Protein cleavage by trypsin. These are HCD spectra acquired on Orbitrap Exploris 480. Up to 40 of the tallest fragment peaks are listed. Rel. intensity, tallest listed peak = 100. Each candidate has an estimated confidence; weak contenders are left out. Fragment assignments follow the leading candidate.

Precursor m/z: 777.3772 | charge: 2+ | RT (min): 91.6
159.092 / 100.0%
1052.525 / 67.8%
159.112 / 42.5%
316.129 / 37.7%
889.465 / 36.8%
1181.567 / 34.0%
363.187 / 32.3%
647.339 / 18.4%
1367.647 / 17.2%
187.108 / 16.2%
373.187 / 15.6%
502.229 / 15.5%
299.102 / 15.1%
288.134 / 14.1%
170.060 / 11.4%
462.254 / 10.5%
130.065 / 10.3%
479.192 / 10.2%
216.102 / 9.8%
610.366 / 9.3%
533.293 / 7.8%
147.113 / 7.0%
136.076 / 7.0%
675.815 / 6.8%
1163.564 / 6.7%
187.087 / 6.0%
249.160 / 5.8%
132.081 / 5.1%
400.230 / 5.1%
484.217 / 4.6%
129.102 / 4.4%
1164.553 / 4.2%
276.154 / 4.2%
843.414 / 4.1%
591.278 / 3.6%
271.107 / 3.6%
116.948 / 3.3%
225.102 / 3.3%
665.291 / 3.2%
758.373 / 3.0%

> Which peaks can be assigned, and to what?
ion	m/z
y1	147.11
y2	276.15
y3	363.19
y4	462.25
y5	533.29
y6	647.34
y8	889.47
y9	1052.53
y10	1181.57
y11	1367.65
b2	187.11
b3	373.19
b4	502.23
b5	665.29
y1-H2O	129.10
y7-H2O	758.37
y10-H2O	1163.56
y10-NH3	1164.55
y11-NH3++	675.82
b4-H2O	484.22
a2	159.11
internal WE-CO	288.13
internal WE	316.13
internal WEY	479.19
Y immonium	136.08
W immonium	159.09

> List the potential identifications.
SVWEYLENAVSEK
Reliability: 99%

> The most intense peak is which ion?
That peak, m/z 159.092, is W immonium: the immonium ion of tryptophan.